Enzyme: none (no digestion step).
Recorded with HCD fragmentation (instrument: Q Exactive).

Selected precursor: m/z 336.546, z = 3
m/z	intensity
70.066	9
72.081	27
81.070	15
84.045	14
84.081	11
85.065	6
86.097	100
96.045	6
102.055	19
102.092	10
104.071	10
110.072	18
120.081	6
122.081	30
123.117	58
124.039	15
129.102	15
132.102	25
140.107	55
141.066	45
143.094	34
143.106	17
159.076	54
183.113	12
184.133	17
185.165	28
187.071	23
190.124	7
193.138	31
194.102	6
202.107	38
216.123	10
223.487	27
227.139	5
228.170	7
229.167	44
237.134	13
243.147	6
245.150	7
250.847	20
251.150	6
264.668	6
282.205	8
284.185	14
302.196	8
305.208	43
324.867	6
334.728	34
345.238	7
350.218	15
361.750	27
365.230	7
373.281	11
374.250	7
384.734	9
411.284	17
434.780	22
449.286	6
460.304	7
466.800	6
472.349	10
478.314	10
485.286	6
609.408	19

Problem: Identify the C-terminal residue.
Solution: The residue is leucine or isoleucine (L/I).

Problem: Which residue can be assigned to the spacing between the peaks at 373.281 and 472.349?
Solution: The residue mass of valine (V) is 99.068, which matches the gap of 99.068.

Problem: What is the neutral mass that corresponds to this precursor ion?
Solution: 1006.616 Da, calculated as (m/z − 1.00728) × 3.

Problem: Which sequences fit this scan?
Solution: GEVIHVKIL
How sure: confident, 99%

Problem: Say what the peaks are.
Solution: [(132.102, "y1"), (373.281, "y3"), (472.349, "y4"), (609.408, "y5"), (305.208, "y5++"), (361.750, "y6++"), (411.284, "y7++"), (187.071, "b2"), (466.800, "y8-H2O++"), (159.076, "a2"), (350.218, "int. VIH"), (365.230, "int. HVK"), (449.286, "int. VIHV"), (478.314, "int. IHVK"), (72.081, "imm. V"), (84.045, "imm. E-H2O"), (84.081, "imm. K-NH3"), (86.097, "imm. L/I"), (102.055, "imm. E"), (110.072, "imm. H")]

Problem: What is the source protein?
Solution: Inorganic pyrophosphatase 2, mitochondrial (PPA2, Q9H2U2), residues 181 to 189.

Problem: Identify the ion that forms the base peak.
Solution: What appears at m/z 86.097 is imm. L/I, namely the immonium ion of leucine or isoleucine.

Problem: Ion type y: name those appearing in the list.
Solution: y1, y3, y4, y5, y6 and y7.